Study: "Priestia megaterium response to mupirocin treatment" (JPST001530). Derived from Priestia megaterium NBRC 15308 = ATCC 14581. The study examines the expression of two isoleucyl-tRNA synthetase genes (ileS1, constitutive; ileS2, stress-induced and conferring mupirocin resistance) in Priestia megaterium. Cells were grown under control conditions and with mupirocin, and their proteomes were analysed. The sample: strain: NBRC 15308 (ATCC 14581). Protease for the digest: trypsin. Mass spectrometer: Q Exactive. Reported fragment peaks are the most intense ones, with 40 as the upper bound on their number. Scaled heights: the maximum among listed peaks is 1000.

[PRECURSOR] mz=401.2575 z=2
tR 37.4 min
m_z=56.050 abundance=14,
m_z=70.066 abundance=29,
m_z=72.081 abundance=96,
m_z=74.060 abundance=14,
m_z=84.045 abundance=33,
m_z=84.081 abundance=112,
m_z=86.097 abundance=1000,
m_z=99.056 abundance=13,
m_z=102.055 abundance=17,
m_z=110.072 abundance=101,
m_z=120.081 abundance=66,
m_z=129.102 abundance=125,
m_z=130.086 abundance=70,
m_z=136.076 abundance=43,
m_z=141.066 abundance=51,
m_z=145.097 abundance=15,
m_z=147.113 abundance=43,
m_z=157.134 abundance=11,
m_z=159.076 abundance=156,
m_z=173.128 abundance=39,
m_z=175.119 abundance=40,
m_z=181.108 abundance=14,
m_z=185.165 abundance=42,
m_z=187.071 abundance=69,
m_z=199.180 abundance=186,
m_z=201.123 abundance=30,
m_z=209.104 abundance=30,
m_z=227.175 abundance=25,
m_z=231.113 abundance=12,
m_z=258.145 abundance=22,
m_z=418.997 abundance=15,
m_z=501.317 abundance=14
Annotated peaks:
72.081 → imm(V)
84.045 → imm(E-18)
84.081 → imm(K-17)
86.097 → imm(L/I)
102.055 → imm(E)
129.102 → y1-18
130.086 → y1-17
147.113 → y1
173.128 → internal-LS-28
199.180 → a2
201.123 → internal-LS
227.175 → b2
258.145 → y2-18
Interpretation: LLSIVEK
Match confidence: outside chance
Lower-ranked matches: LLSLVEK (outside chance); IISIVEK (outside chance); ILSLVEK (outside chance)
The I/L forms fit the peaks equally well.